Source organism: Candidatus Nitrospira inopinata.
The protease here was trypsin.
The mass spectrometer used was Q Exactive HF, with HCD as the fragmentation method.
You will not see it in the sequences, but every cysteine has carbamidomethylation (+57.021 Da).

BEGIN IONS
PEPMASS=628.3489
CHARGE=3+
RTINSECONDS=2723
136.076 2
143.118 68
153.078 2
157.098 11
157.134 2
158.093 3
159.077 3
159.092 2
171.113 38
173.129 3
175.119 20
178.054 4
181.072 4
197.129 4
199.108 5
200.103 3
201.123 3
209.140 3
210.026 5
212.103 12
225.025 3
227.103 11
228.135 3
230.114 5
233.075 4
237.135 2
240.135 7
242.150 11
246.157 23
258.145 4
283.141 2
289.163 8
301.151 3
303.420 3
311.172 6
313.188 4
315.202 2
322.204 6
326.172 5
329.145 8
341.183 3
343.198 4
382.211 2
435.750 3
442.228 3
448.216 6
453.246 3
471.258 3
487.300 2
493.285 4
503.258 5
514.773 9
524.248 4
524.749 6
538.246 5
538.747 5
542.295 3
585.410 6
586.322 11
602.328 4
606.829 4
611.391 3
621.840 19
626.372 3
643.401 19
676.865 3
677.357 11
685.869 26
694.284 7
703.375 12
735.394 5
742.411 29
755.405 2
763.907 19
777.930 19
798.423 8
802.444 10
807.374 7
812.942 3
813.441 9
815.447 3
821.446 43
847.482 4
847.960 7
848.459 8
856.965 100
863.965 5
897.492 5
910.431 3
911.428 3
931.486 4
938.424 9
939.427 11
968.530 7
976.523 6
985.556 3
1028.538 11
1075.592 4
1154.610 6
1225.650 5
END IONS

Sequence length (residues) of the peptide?
Peptide length = 18 residues.

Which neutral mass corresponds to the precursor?
Neutral mass: 1882.025 Da; formula: (m/z − 1.00728) × 3.

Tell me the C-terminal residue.
Arginine [R].

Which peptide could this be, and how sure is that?
AVASALQAWAVGDLAQRR
Chance of being right: 0.99
Other candidates: none

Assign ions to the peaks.
856.97,y16++
143.12,a2
821.45,y15++
171.11,b2
742.41,y13++
685.87,y12++
175.12,y1
643.40,y5
777.93,y14++
621.84,y11++
212.10,int ASA-H2O
242.15,b3
157.10,int VG
586.32,y10++
677.36,y12-NH3++
798.42,y7-NH3
848.46,y16-NH3++
968.53,y9-NH3
847.96,y16-H2O++
240.14,int VAS-H2O
1154.61,y10-NH3
311.17,b4-H2O
322.20,y5++
230.11,int ASA
897.49,y8-NH3
1225.65,y11-NH3
313.19,int ALQ
343.20,int ASAL
493.29,y9++
258.15,int VAS
676.87,y12-H2O++
200.10,int QA
159.08,int AS
985.56,y9
228.14,int AVG
815.45,y7
158.09,y1-NH3
626.37,y5-NH3
159.09,W immonium
382.21,b5-H2O

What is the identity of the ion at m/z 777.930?
Identity of m/z 777.930: y14++ - the last 14 residues (ALQAWAVGDLAQRR), charge 2+.

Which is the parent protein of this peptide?
Putative Proteasome, alpha subunit (NITINOP_1620, A0A0S4KQ80), residues 180 to 197.

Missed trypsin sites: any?
1 skipped, after R17.